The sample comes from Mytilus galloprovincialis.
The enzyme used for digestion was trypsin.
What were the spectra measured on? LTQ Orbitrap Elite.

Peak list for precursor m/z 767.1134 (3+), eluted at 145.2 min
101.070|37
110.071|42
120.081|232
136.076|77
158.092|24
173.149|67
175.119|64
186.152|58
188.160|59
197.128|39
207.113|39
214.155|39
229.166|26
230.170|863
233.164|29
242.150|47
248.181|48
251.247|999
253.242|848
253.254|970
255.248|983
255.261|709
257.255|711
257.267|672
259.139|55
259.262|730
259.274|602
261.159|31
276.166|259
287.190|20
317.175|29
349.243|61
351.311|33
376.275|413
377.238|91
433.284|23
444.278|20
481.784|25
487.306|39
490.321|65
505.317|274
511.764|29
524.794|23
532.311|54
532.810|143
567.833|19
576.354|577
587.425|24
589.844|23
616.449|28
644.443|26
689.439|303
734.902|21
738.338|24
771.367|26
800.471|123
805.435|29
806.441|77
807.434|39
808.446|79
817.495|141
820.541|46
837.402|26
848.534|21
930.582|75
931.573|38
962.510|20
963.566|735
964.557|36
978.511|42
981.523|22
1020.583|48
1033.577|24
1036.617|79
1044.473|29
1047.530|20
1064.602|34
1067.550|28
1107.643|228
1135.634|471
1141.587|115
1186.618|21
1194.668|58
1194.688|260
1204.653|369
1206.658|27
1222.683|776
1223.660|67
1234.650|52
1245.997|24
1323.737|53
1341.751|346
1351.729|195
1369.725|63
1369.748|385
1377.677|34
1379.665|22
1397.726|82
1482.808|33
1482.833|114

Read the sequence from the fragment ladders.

Neutral precursor mass: 2298.318 Da, from m/z 767.1134 at charge 3+.

y ladder as read from the C-terminus, with water plus a proton (19.018) as the base:
y1 376.275: +357.257 = K(+229.16)
y2 505.317: +129.042 = E
y3 576.354: +71.037 = A
y4 689.439: +113.085 = L/I
y5 817.495: +128.056 = Q
y6 930.582: +113.087 = L/I
MH+ - last y ion: 1368.74 = a stretch of undetermined residues

b-ion series, N-terminus onward, starting at 1.007 (a proton):
b1 287.190: +286.183 = G with the terminal +229.16
b2 644.443: +357.253 = K(+229.16)
b4 848.534: +204.091 = a gap that could be F + G
b5 963.566: +115.032 = D
b6 1064.602: +101.036 = T
b8 1222.683: +158.081 = a gap that could be A + S, or G + T
b9 1369.748: +147.065 = F
b10 1482.833: +113.085 = L/I

The steps fix [TMT6plex]-GK[TMT6plex][gap 204.091]DT[gap 158.081]FLQLAEK[TMT6plex], where a mass stands for residues that they leave open. Each L may be isoleucine.

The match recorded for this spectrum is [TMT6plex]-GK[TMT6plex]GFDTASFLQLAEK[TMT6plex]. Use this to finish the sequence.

204.091 = GF (calculated 204.090)
158.081 = AS (calculated 158.069)
Its calculated mass is 2298.319 Da, and the precursor gives 2298.318.

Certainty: 99%
Peak assignments: tag ion at 230.170; b8 at 1222.683; b5 at 963.566; y3 at 576.354; y1 at 376.275; b9 at 1369.748; a9 at 1341.751; y4 at 689.439; y2 at 505.317; a8 at 1194.688; imm. F at 120.081; b9-H2O at 1351.729; b6^2+ at 532.810; y5 at 817.495; y5-NH3 at 800.471; b10 at 1482.833; a6 at 1036.617; y6 at 930.582; a4 at 820.541; y2-H2O at 487.306; imm. Q at 101.070; b6 at 1064.602; a2 at 616.449; b2 at 644.443; b4 at 848.534; b1 at 287.190